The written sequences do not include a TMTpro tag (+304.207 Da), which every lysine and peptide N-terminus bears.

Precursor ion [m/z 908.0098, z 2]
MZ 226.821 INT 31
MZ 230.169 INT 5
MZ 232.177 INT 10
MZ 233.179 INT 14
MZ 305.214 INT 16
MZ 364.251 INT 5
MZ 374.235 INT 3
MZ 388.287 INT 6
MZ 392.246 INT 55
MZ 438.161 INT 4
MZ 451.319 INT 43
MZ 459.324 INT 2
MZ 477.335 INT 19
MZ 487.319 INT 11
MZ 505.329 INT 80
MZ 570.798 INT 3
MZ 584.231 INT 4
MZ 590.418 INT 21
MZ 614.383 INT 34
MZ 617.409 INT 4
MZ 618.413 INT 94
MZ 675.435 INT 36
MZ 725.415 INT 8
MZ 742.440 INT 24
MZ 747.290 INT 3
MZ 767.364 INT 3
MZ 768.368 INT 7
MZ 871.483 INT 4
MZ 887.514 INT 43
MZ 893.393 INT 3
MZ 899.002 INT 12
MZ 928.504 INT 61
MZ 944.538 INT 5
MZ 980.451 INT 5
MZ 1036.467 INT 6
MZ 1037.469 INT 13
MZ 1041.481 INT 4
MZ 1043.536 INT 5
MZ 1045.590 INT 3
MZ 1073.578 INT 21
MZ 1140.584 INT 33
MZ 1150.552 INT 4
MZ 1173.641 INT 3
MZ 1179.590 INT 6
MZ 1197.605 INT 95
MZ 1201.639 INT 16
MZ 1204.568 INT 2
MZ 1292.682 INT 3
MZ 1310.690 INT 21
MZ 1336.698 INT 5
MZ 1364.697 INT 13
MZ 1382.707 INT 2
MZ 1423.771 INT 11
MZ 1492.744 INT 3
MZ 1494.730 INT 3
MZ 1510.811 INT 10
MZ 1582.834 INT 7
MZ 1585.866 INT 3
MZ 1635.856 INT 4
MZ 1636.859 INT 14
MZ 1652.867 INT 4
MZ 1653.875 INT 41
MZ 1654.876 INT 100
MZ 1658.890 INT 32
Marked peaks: 451.319 [y1 +K]; 614.383 [y2 +Y]; 742.440 [y3 +Q]; 871.483 [y4 +E]; 928.504 [y5 +G]; 1043.536 [y6 +D]; 1140.584 [y7 +P]; 570.798 [y7²⁺]; 1197.605 [y8 +G]; 1310.690 [y9 +I]; 1423.771 [y10 +L]; 392.246 [b1 +S]; 505.329 [b2 +L]; 618.413 [b3 +I]; 675.435 [b4 +G]; 887.514 [b6 +PD]; 944.538 [b7 +G]; 1073.578 [b8 +E]; 1201.639 [b9 +Q]; 1364.697 [b10 +Y]; 725.415 [y3-NH3]; 1179.590 [y8-H2O]; 1292.682 [y9-H2O]; 487.319 [b2-H2O]; 364.251 [a1]; 477.335 [a2]; 590.418 [a3]; 1045.590 [a8]; 1173.641 [a9]; 1336.698 [a10]; 899.002 [parent-H2O²⁺]; 305.214 [cleaved tag]
Match: SLIGPDGEQYK (almost certain)
Elemental formula: C69[13C]14H133N15[15N]4O25
Precursor mass error: -1.1 ppm
Intensity explained: 69%
Neutral mass: 1814.005 Da
Residues the ladder does not order: none

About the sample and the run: Digestion of the proteins employed trypsin. Acquisition was done on Orbitrap Fusion Lumos.